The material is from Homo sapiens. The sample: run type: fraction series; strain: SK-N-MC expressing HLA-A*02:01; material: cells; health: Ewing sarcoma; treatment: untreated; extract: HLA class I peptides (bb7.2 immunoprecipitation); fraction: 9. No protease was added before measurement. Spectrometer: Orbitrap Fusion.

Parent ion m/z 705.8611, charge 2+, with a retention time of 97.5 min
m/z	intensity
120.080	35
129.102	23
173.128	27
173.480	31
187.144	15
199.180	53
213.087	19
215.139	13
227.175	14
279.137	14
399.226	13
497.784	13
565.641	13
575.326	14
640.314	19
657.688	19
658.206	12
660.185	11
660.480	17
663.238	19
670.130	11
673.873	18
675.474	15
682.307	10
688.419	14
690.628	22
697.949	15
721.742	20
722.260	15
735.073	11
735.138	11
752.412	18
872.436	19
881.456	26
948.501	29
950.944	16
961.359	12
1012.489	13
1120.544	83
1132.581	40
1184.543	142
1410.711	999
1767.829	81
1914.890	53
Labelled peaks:
- y2 +M[+15.9949]L, 279.137
- y6, 752.412
- y7 +E, 881.456
- y8 +M, 1012.489
- y10 +GD, 1184.543
- b2 +LL, 227.175
- b4 +GD, 399.226
- b8, 872.436
- b10 +LF, 1132.581
- b11^2+ +M[+15.9949], 640.314
- y2-CH4SO, 215.139
- y8-CH4SO, 948.501
- y10-CH4SO, 1120.544
- a2, 199.180
- parent, 1410.711
- imm(F), 120.080
Sequences that fit: {"LLGDMEGRLFM[+15.9949]L": "99%"}
Formula: C62H103N15O18S2
Intensity explained: 73%
Cleavages seen: 7 of 11
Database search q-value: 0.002
Protein match: DNA damage-binding protein 1 (DDB1, Q16531)
Protein positions: 272-283